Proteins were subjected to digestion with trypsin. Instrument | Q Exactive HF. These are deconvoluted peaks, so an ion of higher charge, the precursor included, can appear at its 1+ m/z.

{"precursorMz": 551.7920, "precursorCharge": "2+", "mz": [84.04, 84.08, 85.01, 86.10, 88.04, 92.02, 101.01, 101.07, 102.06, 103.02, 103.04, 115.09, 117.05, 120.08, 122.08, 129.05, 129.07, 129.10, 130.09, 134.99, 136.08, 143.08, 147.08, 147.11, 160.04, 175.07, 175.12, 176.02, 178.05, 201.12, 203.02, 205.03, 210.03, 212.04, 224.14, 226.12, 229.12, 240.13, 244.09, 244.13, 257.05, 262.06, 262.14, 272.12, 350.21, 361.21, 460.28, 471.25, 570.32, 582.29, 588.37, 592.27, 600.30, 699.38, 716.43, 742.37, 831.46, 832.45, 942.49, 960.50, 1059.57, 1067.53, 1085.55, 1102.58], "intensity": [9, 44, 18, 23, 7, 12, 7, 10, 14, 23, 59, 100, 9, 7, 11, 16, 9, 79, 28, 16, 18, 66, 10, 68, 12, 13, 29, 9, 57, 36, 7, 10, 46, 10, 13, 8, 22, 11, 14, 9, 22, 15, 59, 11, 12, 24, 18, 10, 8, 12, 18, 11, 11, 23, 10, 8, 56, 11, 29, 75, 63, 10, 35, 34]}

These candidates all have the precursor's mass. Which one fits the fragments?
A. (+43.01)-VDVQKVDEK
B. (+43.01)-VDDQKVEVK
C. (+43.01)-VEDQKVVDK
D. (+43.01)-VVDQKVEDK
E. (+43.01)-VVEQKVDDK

C. A count of matched b and y ions gives 3 for A, 3 for B, 11 for C, 4 for D and 4 for E.

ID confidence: fairly confident
Identified fragments: 84.04 immonium E-18 | 84.08 immonium K-17 | 88.04 immonium D | 101.07 immonium Q | 102.06 immonium E | 115.09 a1 | 129.10 y1-18 | 130.09 y1-17 | 143.08 b1 | 147.11 y1 | 244.13 a2 | 262.14 y2 | 272.12 b2 | 350.21 y6-17^2+ | 361.21 y3 | 460.28 y4 | 471.25 internal DQKV | 588.37 y5 | 716.43 y6 | 742.37 b6 | 831.46 y7 | 942.49 y8-18 | 960.50 y8 | 1102.58 prec